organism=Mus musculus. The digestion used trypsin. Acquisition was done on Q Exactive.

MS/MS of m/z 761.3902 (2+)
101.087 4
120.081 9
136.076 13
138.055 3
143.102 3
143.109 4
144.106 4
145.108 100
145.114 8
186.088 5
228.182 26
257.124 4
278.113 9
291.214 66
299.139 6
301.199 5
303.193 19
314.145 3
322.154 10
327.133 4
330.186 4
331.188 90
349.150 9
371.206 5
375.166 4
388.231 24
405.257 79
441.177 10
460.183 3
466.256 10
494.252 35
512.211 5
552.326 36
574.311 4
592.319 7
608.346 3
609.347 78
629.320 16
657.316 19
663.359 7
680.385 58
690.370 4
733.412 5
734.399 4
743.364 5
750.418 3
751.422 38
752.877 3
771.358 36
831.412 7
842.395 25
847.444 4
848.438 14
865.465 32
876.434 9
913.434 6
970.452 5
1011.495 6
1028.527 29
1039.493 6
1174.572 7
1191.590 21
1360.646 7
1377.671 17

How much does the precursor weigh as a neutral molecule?
Result 1520.766 Da; calc: (m/z − 1.00728) × 2.

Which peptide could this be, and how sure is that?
{"[iTRAQ4plex]-WYYNAAGFNK[iTRAQ4plex]": "very high, 99%"}

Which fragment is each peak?
291.214 y1 +K[iTRAQ4plex]; 405.257 y2 +N; 552.326 y3 +F; 609.347 y4 +G; 680.385 y5 +A; 751.422 y6 +A; 865.465 y7 +N; 1028.527 y8 +Y; 1191.590 y9 +Y; 331.188 b1 +[iTRAQ4plex]-W; 494.252 b2 +Y; 657.316 b3 +Y; 771.358 b4 +N; 842.395 b5 +A; 913.434 b6 +A; 970.452 b7 +G; 388.231 y2-NH3; 592.319 y4-NH3; 663.359 y5-NH3; 734.399 y6-NH3; 848.438 y7-NH3; 1011.495 y8-NH3; 1174.572 y9-NH3; 303.193 a1; 466.256 a2; 629.320 a3; 743.364 a4; 752.877 precursor-NH3 2+; 186.088 internal-NA; 257.124 internal-NAA; 278.113 internal-YN; 299.139 internal-YY-CO; 314.145 internal-NAAG; 327.133 internal-YY; 349.150 internal-YNA; 441.177 internal-YYN; 512.211 internal-YYNA; 120.081 immonium F; 136.076 immonium Y; 145.108 tag ion

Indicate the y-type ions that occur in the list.
y1, y2, y3, y4, y5, y6, y7, y8 and y9.